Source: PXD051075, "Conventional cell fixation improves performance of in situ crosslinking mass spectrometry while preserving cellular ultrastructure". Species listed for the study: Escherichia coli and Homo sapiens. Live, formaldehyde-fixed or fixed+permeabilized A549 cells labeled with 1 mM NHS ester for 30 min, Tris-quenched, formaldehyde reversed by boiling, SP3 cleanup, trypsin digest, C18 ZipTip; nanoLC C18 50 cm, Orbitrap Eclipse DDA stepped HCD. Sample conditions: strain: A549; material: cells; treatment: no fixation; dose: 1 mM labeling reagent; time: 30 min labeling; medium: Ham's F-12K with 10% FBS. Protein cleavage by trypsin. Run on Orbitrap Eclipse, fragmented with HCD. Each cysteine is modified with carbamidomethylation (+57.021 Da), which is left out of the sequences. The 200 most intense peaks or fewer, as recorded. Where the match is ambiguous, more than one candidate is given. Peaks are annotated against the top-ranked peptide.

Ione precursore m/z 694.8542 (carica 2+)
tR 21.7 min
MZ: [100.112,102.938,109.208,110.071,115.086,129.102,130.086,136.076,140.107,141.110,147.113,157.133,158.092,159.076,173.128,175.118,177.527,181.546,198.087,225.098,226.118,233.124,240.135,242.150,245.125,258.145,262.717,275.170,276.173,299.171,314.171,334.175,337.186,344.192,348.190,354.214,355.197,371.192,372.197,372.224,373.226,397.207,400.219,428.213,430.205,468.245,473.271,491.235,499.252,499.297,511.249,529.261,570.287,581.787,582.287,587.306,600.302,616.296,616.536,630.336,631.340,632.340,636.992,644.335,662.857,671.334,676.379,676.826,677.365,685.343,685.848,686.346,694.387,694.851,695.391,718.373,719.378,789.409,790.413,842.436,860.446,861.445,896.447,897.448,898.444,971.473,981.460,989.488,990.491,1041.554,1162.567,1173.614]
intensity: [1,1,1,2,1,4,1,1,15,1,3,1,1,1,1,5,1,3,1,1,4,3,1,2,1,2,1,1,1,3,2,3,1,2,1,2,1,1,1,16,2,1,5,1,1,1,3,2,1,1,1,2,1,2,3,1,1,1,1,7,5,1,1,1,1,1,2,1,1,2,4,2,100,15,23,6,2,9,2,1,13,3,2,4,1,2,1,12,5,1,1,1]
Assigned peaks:
* 129.102 = y1-H2O
* 130.086 = y1-NH3
* 147.113 = y1
* 159.076 = b2
* 198.087 = b3-H2O
* 226.118 = int PQ
* 242.150 = int GK[Propionyl]
* 258.145 = y2-NH3
* 275.170 = y2
* 299.171 = int GGK[Propionyl]
* 314.171 = int K[Propionyl]E
* 354.214 = y3-H2O
* 355.197 = y3-NH3
* 371.192 = int GK[Propionyl]E
* 372.224 = y3
* 373.226 = y3 13C
* 400.219 = b4
* 428.213 = int GGK[Propionyl]E
* 473.271 = y4
* 511.249 = b5-H2O
* 529.261 = b5
* 582.287 = b6-H2O
* 587.306 = y11++
* 600.302 = b6
* 644.335 = y13++
* 671.334 = b7
* 685.848 = precursor-H2O++
* 686.346 = precursor-H2O++ 13C
* 694.851 = precursor++
* 718.373 = y7
* 719.378 = y7 13C
* 789.409 = y8
* 790.413 = y8 13C
* 842.436 = y9-H2O
* 860.446 = y9
* 861.445 = y9 13C
* 971.473 = y10-H2O
* 989.488 = y10
* 990.491 = y10 13C
* 1173.614 = y11
Proposed peptide: TGGK[Propionyl]EAASGTTPQK - fairly confident, 90%
Formula: C57H97N17O23 | Backbone bonds with an ion: 11 of 13 | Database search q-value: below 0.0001 | Source protein: Treacle protein (TCOF1, Q13428) | Organism: Homo sapiens | Measured neutral mass: 1387.694 Da | Residues whose order the peaks leave open: S8-T10